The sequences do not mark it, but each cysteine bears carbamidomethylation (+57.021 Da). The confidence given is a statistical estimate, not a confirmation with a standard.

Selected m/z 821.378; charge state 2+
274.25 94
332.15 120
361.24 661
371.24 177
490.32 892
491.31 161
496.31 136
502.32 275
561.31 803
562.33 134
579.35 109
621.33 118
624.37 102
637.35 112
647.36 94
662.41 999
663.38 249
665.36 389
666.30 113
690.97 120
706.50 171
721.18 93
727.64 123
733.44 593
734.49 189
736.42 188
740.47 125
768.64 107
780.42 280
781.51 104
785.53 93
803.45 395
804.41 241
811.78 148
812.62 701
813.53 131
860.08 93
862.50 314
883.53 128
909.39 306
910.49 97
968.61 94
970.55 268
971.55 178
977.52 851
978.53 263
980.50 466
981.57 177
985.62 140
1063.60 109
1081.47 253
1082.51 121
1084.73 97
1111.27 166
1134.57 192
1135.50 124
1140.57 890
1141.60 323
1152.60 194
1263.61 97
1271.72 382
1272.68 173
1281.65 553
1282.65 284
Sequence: AVAEMYDEATAESVR
ID confidence: very high, 99%
Modifications: none | Matched intensity: 79% | Bond coverage: 11 of 14 | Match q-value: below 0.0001 | Source protein: Triosephosphate isomerase (tpiA, U1GGV1) | Species: Cutibacterium granulosum | Observed mass: 1640.741 Da | Residues the ladder does not order: A1-V2, A3-E4, V14-R15
Fragment ions:
274.25 94 y2
332.15 120 unknown
361.24 661 y3
371.24 177 b4
490.32 892 y4
491.31 161 y4 M+1
496.31 136 unknown
502.32 275 b5
561.31 803 y5
562.33 134 y5 M+1
579.35 109 unknown
621.33 118 unknown
624.37 102 unknown
637.35 112 a6
647.36 94 b6-H2O
662.41 999 y6
663.38 249 y6 M+1
665.36 389 b6
666.30 113 b6 M+1
690.97 120 unknown
706.50 171 unknown
721.18 93 unknown
727.64 123 unknown
733.44 593 y7
734.49 189 y7 M+1
736.42 188 y13^2
740.47 125 unknown
768.64 107 unknown
780.42 280 b7
781.51 104 b7 M+1
785.53 93 unknown
803.45 395 unknown
804.41 241 unknown
811.78 148 unknown
812.62 701 p-H2O^2
813.53 131 unknown
860.08 93 unknown
862.50 314 y8
883.53 128 unknown
909.39 306 b8
910.49 97 b8 M+1
968.61 94 unknown
970.55 268 unknown
971.55 178 unknown
977.52 851 y9
978.53 263 y9 M+1
980.50 466 b9
981.57 177 b9 M+1
985.62 140 unknown
1063.60 109 unknown
1081.47 253 b10
1082.51 121 b10 M+1
1084.73 97 unknown
1111.27 166 unknown
1134.57 192 b11-H2O
1135.50 124 b11-H2O M+1
1140.57 890 y10
1141.60 323 y10 M+1
1152.60 194 b11
1263.61 97 b12-H2O
1271.72 382 y11
1272.68 173 y11 M+1
1281.65 553 b12
1282.65 284 b12 M+1

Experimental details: Species of origin: Cutibacterium granulosum DSM 20700. Digestion was done with trypsin. Spectra from Orbitrap Fusion Lumos, fragmentation method CID. MS2 resolution: low (0.5 m/z tolerance).